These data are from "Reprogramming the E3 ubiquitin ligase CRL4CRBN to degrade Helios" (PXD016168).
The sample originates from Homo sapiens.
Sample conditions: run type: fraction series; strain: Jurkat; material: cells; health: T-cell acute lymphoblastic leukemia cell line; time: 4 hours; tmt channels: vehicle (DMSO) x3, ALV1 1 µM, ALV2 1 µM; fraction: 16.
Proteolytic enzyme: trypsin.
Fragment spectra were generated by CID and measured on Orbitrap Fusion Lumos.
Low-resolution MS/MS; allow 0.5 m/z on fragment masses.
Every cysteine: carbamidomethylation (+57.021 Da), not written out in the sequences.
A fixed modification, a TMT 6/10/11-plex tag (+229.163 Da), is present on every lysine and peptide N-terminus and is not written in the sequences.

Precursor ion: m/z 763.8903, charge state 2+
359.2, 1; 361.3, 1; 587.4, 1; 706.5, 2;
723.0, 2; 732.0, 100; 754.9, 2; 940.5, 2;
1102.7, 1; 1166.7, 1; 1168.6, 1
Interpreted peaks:
361.3  y3 +SVR
359.2  b1 +E
706.5  b4 +SFL
940.5  b6 +M[Oxidation]S
1166.7  b8 +PE
Plausible peptides:
- ESFLM[Oxidation]SPESVR (90%)
Modified residues: oxidation on M5; Matched intensity: 6%; Bond coverage: 4 of 10; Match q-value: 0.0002; Protein's organism: Homo sapiens; Observed mass: 1525.766 Da; Residues the ladder does not order: S2-L4, M5-S6, P7-E8, S9-R11